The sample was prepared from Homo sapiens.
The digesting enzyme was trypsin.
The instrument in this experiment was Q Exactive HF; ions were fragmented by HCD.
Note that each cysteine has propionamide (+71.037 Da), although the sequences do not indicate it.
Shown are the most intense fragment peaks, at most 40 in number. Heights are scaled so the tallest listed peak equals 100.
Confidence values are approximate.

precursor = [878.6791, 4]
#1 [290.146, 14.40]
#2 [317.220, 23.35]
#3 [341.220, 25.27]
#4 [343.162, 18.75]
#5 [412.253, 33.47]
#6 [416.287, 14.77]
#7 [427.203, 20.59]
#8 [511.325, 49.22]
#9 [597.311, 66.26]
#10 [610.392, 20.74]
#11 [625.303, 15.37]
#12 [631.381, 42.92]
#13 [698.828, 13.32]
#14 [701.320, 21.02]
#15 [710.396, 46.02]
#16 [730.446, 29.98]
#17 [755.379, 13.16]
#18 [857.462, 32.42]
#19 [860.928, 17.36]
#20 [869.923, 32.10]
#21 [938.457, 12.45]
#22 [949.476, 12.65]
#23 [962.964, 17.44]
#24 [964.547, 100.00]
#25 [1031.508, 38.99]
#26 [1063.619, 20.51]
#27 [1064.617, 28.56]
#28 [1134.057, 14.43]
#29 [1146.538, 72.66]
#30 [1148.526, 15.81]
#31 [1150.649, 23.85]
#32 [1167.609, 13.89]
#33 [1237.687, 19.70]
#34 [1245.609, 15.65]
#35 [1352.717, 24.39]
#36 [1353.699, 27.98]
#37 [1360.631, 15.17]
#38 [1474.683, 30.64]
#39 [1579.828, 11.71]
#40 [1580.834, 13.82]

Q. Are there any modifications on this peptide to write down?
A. No modifications to list.

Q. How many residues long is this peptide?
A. Length: 29 residues.

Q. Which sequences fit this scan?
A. FPNNVEPVTNHFITQWLNDVDCFLGLHDR 0.99

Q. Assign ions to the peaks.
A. 290.15 -> y2; 343.16 -> internal NVE; 427.20 -> y3; 597.31 -> y5; 625.30 -> b11++; 698.83 -> b12++; 701.32 -> b6; 710.40 -> y6; 755.38 -> b13++; 857.46 -> y7; 860.93 -> b15-H2O++; 869.92 -> b15++; 962.96 -> b16++; 1031.51 -> y8; 1134.06 -> b19++; 1146.54 -> y9; 1245.61 -> y10; 1360.63 -> y11; 1474.68 -> y12